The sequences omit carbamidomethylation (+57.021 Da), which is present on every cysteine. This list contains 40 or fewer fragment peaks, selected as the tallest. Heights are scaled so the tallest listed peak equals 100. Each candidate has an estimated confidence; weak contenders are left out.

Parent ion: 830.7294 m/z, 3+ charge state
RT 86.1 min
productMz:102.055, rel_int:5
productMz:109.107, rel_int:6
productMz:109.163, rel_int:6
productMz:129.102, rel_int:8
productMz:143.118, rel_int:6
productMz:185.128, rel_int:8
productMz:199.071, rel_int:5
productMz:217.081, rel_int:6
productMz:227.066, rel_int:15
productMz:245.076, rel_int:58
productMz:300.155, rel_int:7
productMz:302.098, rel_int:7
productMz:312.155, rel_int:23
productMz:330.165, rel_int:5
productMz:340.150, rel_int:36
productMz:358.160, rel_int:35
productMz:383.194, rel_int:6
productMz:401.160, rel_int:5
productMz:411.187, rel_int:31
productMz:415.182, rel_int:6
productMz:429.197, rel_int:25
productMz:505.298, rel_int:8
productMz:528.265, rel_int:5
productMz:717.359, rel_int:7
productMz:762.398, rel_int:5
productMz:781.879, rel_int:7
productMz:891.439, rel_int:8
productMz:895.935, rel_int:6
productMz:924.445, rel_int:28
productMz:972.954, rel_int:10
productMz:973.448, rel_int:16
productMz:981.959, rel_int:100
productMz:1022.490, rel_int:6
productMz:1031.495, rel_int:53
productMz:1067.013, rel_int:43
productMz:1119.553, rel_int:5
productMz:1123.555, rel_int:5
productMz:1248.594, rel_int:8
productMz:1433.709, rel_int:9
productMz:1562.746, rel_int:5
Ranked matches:
1. EDIAVN[Deamidated]GEVEGKEEVEQETKEK (99%)
Modifications: deamidation on N6 | Elemental formula: C103H168N26O45 | Share of listed intensity explained: 91% | Bonds covered: 13 of 21 | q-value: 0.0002 | From protein: Neurofilament medium polypeptide (NEFM, P07197) | Position in protein: 798-819 | Species: Homo sapiens
Fragment matches: y4 (505.298), y6 (762.398), y7 (891.439), y9 (1119.553), y10 (1248.594), y12 (1433.709), y12(2+) (717.359), y13 (1562.746), y13(2+) (781.879), y15(2+) (895.935), y16(2+) (924.445), y17(2+) (981.959), y18(2+) (1031.495), y19(2+) (1067.013), y20(2+) (1123.555), b2 (245.076), b3 (358.160), b4 (429.197), b5 (528.265), y1-H2O (129.102), y17-H2O(2+) (972.954), y17-NH3(2+) (973.448), y18-H2O(2+) (1022.490), b2-H2O (227.066), b3-H2O (340.150), b4-H2O (411.187), a1 (102.055), a2 (217.081), a3 (330.165), internal-IA (185.128), internal-DIA (300.155), internal-N[Deamidated]GE (302.098), internal-GEVE (415.182)

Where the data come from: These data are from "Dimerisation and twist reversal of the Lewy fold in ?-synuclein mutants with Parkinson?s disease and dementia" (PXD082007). Material from Homo sapiens was analysed. Sample details: material: brain; extract: sarkosyl-insoluble fraction; clinical group: Parkinson's disease; method: label-free LC-MS/MS, Q Exactive Plus. Enzyme: trypsin. Frag. method: HCD.